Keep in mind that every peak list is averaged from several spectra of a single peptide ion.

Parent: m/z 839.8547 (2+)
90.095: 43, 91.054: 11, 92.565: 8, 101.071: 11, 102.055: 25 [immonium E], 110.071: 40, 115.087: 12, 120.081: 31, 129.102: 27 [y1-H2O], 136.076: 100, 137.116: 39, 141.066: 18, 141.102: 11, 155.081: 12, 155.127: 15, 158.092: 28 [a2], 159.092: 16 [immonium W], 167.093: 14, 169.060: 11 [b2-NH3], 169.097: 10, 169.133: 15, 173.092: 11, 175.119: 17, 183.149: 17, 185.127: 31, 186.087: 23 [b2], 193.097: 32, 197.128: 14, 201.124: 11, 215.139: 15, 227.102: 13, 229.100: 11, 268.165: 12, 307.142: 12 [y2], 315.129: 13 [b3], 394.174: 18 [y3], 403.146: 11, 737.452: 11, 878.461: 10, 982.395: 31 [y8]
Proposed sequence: NAEDGPLPMACWSC(cam)K
Conf.: 0.90
Elemental formula: C70H107N19O23S3
Intensity explained: 25%
Bonds covered: 5 of 14
From protein: Cytochrome c-552 (nrfA, P0ABK9)
Species: Escherichia coli
Order not shown by the fragments: N1-A2, D4-L7, P8-W12, C14-K15

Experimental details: In terms of species, the sample is from Escherichia coli. Method used for fragmentation: HCD.